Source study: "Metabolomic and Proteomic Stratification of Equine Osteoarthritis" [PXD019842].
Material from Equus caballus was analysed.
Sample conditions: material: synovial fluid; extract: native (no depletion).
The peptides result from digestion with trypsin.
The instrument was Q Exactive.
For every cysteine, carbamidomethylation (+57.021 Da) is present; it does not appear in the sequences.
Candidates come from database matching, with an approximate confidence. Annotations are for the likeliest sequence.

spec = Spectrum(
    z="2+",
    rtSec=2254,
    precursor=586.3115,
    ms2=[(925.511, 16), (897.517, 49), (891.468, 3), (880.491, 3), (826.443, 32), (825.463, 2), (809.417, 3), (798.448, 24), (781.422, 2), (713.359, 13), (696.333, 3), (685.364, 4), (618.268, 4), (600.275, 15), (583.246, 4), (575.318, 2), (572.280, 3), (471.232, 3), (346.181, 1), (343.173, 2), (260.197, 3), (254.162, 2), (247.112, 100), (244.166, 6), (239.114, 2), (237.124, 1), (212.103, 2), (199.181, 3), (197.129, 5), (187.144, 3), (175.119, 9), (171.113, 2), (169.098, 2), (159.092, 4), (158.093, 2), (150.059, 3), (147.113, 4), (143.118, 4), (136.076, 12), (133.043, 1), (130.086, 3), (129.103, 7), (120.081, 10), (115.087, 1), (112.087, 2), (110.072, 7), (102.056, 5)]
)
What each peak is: immonium E 102.056 | immonium R-NH3 112.087 | y1 150.059 | internal VP 197.129 | y2 247.112 | b3 343.173 | y3 346.181 | b4 471.232 | a5 572.280 | b5-NH3 583.246 | b5 600.275 | a6 685.364 | b6-NH3 696.333 | b6 713.359 | a7 798.448 | b7-NH3 809.417 | b7 826.443 | a8 897.517 | b8 925.511
Peptide candidates: {"RGEQELLVPM": "high"}
Modified residues: none; Molecular formula: C50H86N14O16S; Monoisotopic mass: 1170.6067 Da; Bonds covered: 7 of 9; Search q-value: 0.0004; Source protein: Alpha-1-B glycoprotein (A1BG, F6VJR6); Residues: 248-257; Protein's organism: Equus caballus; Observed mass: 1170.608 Da